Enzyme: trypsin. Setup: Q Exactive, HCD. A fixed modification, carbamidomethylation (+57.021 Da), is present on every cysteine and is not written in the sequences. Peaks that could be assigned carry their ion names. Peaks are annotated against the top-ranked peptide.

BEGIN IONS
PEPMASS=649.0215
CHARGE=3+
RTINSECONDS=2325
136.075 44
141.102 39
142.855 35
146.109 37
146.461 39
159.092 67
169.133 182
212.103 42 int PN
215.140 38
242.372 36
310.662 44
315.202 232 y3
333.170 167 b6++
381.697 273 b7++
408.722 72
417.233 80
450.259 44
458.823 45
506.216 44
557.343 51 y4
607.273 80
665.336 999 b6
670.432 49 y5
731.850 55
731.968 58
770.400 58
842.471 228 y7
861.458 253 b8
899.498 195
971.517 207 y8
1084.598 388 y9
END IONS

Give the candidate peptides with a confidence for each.
1. ARPEPNPVIEGDLK[+114.0429]PAK (0.98)

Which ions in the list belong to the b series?
b6, b7 and b8.

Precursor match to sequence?
Calculated m/z: 649.0216; error: -0.1 ppm.

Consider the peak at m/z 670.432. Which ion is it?
The peak at m/z 670.432 is assigned to y5, which represents the last 5 residues (LKPAK), charge 1+.